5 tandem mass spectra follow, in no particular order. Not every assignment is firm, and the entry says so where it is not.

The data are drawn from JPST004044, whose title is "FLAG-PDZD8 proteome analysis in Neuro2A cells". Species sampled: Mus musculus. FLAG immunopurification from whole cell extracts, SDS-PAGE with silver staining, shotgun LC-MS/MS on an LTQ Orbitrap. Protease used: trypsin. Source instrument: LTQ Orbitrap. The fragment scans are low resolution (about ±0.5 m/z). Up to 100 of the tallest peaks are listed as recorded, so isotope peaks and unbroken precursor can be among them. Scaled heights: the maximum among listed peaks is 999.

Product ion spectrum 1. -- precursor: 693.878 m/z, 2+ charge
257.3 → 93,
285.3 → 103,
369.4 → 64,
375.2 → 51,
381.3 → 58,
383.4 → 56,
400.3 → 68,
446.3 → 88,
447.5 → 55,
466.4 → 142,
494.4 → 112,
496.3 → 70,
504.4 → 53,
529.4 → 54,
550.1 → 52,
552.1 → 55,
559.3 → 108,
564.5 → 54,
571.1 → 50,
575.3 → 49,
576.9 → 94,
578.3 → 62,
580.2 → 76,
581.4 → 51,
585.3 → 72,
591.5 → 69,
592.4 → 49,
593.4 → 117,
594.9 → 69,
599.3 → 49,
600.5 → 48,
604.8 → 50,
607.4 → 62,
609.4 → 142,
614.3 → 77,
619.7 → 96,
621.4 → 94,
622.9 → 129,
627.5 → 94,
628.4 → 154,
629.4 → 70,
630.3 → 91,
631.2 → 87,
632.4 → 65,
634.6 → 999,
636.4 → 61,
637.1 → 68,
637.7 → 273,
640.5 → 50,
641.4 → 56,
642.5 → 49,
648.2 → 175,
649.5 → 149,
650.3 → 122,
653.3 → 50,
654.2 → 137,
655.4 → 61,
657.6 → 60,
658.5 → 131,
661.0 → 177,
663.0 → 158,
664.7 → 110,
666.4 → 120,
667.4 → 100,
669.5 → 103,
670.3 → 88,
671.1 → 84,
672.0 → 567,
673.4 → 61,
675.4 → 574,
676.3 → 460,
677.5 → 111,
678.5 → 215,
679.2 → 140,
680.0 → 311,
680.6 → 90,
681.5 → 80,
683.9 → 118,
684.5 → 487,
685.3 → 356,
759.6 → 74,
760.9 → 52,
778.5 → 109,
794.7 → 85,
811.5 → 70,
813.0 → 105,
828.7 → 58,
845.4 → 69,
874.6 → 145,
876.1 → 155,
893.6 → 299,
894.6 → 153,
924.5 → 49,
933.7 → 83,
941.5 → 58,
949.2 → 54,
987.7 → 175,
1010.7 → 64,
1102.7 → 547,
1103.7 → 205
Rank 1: unidentified
Observed mass: 1385.741 Da

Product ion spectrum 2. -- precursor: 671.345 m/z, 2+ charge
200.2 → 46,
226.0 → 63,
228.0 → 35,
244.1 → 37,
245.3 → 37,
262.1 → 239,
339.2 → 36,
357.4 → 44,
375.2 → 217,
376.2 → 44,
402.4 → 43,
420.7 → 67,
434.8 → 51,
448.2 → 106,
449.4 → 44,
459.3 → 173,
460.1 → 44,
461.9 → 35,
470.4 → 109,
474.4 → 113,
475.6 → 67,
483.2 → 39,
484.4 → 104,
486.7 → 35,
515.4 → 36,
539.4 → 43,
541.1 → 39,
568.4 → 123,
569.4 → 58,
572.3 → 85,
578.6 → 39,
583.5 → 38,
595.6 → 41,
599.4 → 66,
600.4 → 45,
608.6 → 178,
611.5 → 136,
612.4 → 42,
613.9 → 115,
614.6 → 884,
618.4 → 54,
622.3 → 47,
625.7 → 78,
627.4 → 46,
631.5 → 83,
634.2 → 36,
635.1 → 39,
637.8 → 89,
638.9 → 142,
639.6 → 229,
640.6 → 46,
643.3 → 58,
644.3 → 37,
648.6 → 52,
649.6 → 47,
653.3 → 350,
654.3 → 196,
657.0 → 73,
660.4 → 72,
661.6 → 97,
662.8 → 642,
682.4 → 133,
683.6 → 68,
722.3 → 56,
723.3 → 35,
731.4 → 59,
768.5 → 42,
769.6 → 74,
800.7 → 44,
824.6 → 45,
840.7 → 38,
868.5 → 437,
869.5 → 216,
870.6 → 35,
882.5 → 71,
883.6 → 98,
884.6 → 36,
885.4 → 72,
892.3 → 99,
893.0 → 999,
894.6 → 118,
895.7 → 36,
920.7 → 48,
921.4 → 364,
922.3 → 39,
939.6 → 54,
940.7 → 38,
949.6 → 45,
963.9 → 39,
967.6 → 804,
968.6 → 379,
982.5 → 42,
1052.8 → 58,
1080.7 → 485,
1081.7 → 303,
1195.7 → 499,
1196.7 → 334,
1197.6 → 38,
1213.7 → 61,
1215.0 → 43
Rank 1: none found
Observed mass: 1340.675 Da

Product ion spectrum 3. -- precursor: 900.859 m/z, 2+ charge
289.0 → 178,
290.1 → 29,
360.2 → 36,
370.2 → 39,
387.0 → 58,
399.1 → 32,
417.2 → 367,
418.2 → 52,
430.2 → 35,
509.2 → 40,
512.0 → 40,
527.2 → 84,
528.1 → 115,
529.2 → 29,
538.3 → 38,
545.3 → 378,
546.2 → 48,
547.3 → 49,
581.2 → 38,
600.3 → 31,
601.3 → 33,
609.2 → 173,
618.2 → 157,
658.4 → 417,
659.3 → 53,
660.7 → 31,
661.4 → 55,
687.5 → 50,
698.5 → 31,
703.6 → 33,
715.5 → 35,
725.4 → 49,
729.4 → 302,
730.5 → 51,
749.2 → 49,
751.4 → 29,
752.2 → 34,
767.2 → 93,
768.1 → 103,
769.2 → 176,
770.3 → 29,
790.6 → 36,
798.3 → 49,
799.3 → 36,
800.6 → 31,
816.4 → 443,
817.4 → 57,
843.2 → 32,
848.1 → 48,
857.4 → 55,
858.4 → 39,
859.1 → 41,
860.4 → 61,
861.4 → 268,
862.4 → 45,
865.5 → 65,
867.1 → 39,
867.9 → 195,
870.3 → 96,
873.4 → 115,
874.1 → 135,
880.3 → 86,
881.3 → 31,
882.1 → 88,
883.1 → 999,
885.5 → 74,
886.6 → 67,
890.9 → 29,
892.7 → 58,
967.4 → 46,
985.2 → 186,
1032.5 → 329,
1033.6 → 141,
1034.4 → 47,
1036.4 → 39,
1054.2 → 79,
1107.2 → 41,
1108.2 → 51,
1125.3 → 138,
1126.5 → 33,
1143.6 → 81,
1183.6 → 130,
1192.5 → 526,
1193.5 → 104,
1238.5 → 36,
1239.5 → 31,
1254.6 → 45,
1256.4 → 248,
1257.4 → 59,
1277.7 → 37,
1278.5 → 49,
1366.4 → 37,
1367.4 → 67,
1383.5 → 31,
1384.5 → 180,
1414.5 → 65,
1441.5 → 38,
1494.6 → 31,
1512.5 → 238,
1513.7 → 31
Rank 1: no reliable match
Observed mass: 1799.703 Da

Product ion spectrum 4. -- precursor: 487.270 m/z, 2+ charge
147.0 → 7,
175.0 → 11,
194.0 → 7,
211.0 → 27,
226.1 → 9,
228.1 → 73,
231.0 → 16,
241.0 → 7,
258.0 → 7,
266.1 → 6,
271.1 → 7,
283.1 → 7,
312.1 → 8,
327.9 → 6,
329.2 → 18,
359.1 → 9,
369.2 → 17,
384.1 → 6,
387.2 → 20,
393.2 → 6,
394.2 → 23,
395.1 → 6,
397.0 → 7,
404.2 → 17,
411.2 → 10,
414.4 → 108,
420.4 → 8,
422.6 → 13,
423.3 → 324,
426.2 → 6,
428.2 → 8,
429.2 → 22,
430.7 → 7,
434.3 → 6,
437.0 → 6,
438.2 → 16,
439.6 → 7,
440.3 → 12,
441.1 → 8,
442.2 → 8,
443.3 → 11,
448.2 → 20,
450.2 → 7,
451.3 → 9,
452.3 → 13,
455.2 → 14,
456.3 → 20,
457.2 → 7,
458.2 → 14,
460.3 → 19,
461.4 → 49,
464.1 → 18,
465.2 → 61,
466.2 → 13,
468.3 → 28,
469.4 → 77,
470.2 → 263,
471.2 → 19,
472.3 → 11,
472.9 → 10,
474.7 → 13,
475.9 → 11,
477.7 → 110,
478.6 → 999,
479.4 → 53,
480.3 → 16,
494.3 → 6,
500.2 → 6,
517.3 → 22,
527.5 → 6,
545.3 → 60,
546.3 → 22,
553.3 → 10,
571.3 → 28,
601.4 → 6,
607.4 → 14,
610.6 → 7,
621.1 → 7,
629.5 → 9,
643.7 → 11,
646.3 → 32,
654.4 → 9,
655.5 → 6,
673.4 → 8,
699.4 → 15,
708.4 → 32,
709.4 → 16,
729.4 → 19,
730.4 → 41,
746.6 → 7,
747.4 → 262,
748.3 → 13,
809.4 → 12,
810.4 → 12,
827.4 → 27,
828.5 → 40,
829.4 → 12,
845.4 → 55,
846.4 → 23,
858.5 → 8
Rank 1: none found
Observed mass: 972.525 Da

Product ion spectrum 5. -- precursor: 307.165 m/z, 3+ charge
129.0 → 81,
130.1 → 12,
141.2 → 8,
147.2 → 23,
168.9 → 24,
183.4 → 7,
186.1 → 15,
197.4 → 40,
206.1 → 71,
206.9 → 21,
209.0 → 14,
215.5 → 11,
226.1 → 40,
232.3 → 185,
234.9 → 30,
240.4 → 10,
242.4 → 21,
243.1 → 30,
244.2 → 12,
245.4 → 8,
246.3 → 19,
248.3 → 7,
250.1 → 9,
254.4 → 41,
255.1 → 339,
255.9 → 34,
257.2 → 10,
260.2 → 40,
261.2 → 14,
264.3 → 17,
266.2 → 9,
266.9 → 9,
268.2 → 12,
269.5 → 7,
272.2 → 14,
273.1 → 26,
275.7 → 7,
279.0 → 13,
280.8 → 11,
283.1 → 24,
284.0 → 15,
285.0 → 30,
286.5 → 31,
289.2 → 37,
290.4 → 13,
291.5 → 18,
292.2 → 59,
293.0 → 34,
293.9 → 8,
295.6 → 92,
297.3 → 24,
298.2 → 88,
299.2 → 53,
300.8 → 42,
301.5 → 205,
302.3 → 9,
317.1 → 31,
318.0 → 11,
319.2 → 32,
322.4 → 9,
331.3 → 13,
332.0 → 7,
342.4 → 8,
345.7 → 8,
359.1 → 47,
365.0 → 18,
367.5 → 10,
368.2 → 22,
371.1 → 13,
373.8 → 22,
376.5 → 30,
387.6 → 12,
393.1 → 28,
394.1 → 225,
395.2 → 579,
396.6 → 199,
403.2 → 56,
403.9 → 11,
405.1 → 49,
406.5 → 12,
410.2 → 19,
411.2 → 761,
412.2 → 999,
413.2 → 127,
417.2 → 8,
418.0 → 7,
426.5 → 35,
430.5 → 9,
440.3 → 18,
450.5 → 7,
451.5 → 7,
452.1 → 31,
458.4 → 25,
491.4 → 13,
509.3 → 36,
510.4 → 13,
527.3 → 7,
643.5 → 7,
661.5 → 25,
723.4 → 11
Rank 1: unidentified
Observed mass: 918.473 Da